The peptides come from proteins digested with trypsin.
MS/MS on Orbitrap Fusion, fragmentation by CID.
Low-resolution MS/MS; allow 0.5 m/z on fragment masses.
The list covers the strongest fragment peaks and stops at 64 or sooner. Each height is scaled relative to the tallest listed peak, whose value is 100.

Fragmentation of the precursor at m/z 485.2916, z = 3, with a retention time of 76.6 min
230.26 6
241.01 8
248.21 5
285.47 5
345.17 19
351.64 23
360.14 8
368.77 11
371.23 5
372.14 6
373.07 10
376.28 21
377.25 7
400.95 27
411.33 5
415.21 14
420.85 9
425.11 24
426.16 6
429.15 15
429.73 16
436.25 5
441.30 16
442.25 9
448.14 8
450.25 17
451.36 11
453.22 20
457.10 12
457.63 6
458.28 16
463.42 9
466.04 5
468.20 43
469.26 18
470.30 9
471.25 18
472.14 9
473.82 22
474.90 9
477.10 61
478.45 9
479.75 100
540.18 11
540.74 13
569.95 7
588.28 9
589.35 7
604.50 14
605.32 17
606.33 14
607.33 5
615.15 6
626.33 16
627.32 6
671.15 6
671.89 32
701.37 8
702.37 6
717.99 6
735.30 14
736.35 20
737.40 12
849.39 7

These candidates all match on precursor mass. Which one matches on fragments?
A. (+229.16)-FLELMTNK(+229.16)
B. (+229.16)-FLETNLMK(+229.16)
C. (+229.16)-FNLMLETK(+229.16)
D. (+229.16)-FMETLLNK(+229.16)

Answer: C ((+229.16)-FNLMLETK(+229.16)). The b and y ion matches total 2 for A, 2 for B, 7 for C and 3 for D.

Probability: 0.99
Fragment assignments: 360.14 (y4^2) | 376.28 (y1) | 477.10 (y2) | 588.28 (y3-H2O) | 604.50 (b3) | 701.37 (y4-H2O) | 735.30 (b4)